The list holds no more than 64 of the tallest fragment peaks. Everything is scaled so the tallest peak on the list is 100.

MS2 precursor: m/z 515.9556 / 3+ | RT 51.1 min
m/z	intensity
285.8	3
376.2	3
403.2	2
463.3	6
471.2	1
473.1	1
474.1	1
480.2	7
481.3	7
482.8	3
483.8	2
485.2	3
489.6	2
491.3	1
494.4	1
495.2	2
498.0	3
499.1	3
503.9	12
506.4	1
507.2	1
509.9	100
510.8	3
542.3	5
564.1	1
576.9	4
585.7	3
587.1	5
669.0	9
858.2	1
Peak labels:
376.2 → y1
480.2 → y8++
482.8 → b8-H2O++
509.9 → precursor-H2O+++
542.3 → b9++
576.9 → b10-H2O++
585.7 → b10++
587.1 → b3
Top hit: [+229.1629]-DLEPGPSGTSK[+229.1629], 0.99
Mods: a TMT 6/10/11-plex tag on the N-terminus and a TMT 6/10/11-plex tag on K11; Theoretical neutral mass: 1544.8452 Da; Bonds covered: 3 of 10; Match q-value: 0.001; Source protein: Symplekin (Sympk, Q80X82); Position in protein: 374-384; Protein's organism: Mus musculus; Residues the ladder does not order: D1-E3, P4-T9

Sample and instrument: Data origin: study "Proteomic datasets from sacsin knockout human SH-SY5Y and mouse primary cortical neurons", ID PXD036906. Organism of origin: Mus musculus. Digestion of the proteins employed trypsin. The experiment used CID for fragmentation. Fragment tolerance: 0.5 m/z.